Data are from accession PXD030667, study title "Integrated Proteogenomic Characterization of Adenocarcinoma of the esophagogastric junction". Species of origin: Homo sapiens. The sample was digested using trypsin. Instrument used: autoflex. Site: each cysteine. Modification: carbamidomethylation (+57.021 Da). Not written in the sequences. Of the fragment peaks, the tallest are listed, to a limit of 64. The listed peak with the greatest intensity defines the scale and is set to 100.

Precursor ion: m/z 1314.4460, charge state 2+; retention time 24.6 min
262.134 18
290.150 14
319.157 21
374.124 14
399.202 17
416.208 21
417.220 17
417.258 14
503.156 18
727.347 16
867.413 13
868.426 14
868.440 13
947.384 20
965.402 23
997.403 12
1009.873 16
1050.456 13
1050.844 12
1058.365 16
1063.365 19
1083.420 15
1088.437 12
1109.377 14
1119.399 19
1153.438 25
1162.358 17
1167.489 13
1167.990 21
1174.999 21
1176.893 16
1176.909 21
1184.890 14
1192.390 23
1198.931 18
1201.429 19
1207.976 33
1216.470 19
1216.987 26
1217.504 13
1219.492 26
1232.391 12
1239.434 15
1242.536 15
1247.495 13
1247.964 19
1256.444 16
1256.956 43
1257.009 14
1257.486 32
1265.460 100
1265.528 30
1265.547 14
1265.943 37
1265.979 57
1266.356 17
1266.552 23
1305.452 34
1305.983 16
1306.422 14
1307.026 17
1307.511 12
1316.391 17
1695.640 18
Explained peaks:
262.134  y2
319.157  y3
416.208  y4
503.156  b4
867.413  y9-H3PO4
947.384  y9-H2O
965.402  y9
1063.365  y18^2+
1083.420  b9-H3PO4
1176.893  y20-NH3^2+
1192.390  b21-H3PO4^2+
1232.391  b21-H2O^2+
1265.460  prec-H3PO4^2+
1305.452  prec-H2O^2+
Suggested sequence: EEDEPEERS(ph)GDET(ph)PGS(ph)EVPGDK (70%)
Neutral mass: 2626.877 Da